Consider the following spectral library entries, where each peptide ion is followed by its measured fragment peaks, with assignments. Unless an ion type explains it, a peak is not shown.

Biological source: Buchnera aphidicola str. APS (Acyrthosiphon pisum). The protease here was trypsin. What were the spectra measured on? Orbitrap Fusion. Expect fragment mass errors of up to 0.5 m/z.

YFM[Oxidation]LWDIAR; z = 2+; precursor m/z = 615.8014
{"mz": 120.02, "i": 990} (imm. F)
{"mz": 175.02, "i": 517} (y1)
{"mz": 283.20, "i": 943} (a2)
{"mz": 341.25, "i": 469} (y3-H2O)
{"mz": 359.23, "i": 377} (y3)
{"mz": 474.24, "i": 435} (y4)
{"mz": 660.45, "i": 899} (y5)
{"mz": 661.49, "i": 390} (y5 isotope)
{"mz": 773.55, "i": 999} (y6)
{"mz": 774.56, "i": 453} (y6 isotope)
{"mz": 920.34, "i": 410} (y7)
ID confidence: secure

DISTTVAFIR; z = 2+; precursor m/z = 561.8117
{"mz": 120.16, "i": 123} (imm. F)
{"mz": 175.17, "i": 206} (y1)
{"mz": 201.13, "i": 999} (a2)
{"mz": 229.04, "i": 174} (b2)
{"mz": 288.30, "i": 197} (y2)
{"mz": 298.15, "i": 110} (b3-H2O)
{"mz": 435.41, "i": 72} (y3)
{"mz": 500.25, "i": 85} (b5-H2O)
{"mz": 506.42, "i": 245} (y4)
{"mz": 605.48, "i": 253} (y5)
{"mz": 706.47, "i": 250} (y6)
{"mz": 807.53, "i": 201} (y7)
{"mz": 894.61, "i": 660} (y8)
{"mz": 895.57, "i": 244} (y8 isotope)
ID confidence: secure

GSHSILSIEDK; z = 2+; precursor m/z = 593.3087
{"mz": 110.19, "i": 313} (imm. H)
{"mz": 129.14, "i": 779} (y1-H2O)
{"mz": 147.13, "i": 776} (y1)
{"mz": 262.17, "i": 999} (y2)
{"mz": 264.13, "i": 325} (b3-H2O)
{"mz": 282.17, "i": 520} (b3)
{"mz": 351.17, "i": 283} (b4-H2O)
{"mz": 369.16, "i": 612} (b4)
{"mz": 391.31, "i": 300} (y3)
{"mz": 464.23, "i": 545} (b5-H2O)
{"mz": 521.47, "i": 983} (y9^2)
{"mz": 584.68, "i": 966} (precursor-H2O^2)
{"mz": 595.37, "i": 564} (b6)
{"mz": 664.39, "i": 232} (b7-H2O)
{"mz": 704.51, "i": 798} (y6)
{"mz": 777.56, "i": 230} (b8-H2O)
{"mz": 817.59, "i": 501} (y7)
{"mz": 818.62, "i": 265} (y7 isotope)
{"mz": 904.56, "i": 762} (y8)
{"mz": 905.61, "i": 524} (y8 isotope)
ID confidence: secure